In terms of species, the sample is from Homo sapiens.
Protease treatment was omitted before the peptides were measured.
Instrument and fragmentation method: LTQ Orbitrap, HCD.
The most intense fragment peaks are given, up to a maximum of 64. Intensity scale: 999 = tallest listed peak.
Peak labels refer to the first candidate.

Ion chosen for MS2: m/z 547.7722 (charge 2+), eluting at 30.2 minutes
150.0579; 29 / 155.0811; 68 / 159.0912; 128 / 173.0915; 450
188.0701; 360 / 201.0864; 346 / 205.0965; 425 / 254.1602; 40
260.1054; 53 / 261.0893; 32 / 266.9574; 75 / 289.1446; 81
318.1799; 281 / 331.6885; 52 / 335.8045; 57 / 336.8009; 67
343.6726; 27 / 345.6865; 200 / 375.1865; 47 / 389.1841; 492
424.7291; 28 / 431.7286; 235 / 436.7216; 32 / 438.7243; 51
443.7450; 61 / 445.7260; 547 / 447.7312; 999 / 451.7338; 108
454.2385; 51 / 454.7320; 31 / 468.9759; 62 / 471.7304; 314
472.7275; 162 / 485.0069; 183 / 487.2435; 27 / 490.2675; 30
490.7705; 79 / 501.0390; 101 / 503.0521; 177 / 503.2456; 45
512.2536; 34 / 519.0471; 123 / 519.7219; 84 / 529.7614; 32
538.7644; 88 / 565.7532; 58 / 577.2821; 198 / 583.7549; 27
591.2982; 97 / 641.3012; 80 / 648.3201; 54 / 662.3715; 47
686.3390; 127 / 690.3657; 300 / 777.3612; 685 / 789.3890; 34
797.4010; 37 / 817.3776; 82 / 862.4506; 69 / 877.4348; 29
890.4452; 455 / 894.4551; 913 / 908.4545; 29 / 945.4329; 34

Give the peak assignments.
205.0965	y1 +W
318.1799	y2 +L
641.3012	y5 +HGE
797.4010	y6 +R
894.4551	y7 +P
447.7312	y7^2
512.2536	y8^2 +E
201.0864	b2 +AE
454.2385	b4 +PR
591.2982	b5 +H
648.3201	b6 +G
777.3612	b7 +E
389.1841	b7^2
890.4452	b8 +L
445.7260	b8^2
877.4348	y7-NH3
438.7243	y7-H2O^2
503.2456	y8-H2O^2
436.7216	b8-H2O^2
173.0915	a2
862.4506	a8
538.7644	precursor-H2O^2
254.1602	int PR
577.2821	int PRHGE
690.3657	int PRHGEL
159.0912	immonium W

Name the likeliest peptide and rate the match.
1. AEPRHGELW (prob. 99%)

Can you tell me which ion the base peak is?
The peak at m/z 447.7312 is the ion y7^2, which here means the last 7 residues (PRHGELW), charge 2+.